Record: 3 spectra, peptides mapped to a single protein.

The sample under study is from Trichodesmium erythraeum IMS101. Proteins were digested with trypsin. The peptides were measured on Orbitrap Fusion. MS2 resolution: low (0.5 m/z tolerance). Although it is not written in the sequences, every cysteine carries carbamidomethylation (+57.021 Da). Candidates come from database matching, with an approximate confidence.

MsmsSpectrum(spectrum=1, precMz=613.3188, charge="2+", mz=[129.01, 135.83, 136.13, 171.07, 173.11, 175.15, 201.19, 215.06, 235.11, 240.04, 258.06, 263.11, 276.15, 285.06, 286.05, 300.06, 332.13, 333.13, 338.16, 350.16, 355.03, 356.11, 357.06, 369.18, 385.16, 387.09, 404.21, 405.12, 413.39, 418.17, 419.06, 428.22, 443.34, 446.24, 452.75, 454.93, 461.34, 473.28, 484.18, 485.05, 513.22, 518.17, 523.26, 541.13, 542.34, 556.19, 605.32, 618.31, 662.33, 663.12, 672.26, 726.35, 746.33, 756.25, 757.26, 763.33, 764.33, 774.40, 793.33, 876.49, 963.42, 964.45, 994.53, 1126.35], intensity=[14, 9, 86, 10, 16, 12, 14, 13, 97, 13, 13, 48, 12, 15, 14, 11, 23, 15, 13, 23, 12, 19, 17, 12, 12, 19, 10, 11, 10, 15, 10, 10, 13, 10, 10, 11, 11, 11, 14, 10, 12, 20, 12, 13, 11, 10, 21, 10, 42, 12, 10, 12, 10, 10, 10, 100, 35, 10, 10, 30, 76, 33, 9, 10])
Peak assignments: 276.15 y2 +EK | 405.12 y3 +E | 518.17 y4 +I | 605.32 y5 +S | 662.33 y6 +G | 763.33 y7 +T | 876.49 y8 +I | 963.42 y9 +S | 263.11 b2 +VY | 350.16 b3 +S | 129.01 y1-H2O | 746.33 y7-NH3 | 332.13 b3-H2O | 235.11 a2 | 136.13 Imm-Y | 764.33 y7 M+1 | 964.45 y9 M+1
Leading candidate: VYSITGSIEEK
P(correct): 99%

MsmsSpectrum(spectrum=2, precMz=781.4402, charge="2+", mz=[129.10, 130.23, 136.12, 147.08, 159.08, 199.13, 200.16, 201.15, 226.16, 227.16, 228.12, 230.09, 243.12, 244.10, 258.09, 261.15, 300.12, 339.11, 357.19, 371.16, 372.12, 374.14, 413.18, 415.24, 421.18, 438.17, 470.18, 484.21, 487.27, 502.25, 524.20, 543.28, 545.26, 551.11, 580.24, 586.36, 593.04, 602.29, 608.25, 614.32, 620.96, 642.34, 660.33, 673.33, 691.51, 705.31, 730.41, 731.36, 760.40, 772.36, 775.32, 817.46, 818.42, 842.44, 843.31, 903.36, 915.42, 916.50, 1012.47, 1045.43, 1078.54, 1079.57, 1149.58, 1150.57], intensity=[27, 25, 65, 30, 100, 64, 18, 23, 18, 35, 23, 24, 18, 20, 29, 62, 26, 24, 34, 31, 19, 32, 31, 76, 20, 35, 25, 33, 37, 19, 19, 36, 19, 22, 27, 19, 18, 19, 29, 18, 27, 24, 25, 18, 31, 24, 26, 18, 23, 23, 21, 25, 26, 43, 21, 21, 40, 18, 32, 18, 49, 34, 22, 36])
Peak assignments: 147.08 y1 +K | 261.15 y2 +N | 374.14 y3 +I | 487.27 y4 +L | 586.36 y5 +V | 673.33 y6 +S | 730.41 y7 +G | 915.42 y9 +GQ | 1078.54 y10 +Y | 1149.58 y11 +A | 227.16 b2 +II | 413.18 b3 +W | 484.21 b4 +A | 129.10 y1-H2O | 243.12 y2-H2O | 244.10 y2-NH3 | 199.13 a2 | 772.36 parent-H2O++ | 136.12 Imm-Y | 159.08 Imm-W | 916.50 y9 M+1 | 1079.57 y10 M+1
Leading candidate: IIWAYGQGSVLINK
P(correct): 99%

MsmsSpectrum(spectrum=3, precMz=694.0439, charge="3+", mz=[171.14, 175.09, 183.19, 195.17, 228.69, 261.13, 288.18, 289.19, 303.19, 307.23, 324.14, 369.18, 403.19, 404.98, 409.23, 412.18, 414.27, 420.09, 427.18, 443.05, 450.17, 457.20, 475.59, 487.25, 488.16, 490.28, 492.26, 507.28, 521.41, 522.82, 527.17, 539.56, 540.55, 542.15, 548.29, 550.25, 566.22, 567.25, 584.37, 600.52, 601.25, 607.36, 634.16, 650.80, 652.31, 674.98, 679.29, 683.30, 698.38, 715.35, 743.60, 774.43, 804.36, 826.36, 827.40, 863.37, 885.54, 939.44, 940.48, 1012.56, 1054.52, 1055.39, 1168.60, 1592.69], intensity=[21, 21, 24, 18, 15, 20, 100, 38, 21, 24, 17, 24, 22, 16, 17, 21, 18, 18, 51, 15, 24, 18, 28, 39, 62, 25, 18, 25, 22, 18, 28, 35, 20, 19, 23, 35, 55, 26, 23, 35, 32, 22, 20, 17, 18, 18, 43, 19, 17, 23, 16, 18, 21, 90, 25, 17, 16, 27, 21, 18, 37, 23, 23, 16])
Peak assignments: 175.09 y1 +R | 288.18 y2 +L | 403.19 y3 +D | 566.22 y4 +Y | 679.29 y5 +L | 826.36 y6 +F | 939.44 y7 +L | 1054.52 y8 +D | 584.37 y9++ +I | 683.30 y11++ +PT | 1592.69 y13 +IN | 261.13 b2 +M(ox)L | 488.16 b4 +NI | 601.25 b5 +I | 715.35 b6 +N | 457.20 b8++ +PT | 548.29 y4-H2O | 567.25 y4 M+1 | 827.40 y6 M+1 | 940.48 y7 M+1 | 1055.39 y8 M+1
Leading candidate: M(ox)LNIINPTIDLFLYDLR
P(correct): 99%

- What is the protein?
  Uncharacterized protein (Tery_2469, Q111Z5).

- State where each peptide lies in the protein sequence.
  MLNIINPTIDLFLYDLR (1-17), IIWAYGQGSVLINK (245-258), VYSITGSIEEK (266-276).

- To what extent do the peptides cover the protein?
  They cover 42 of 466 residues (9%).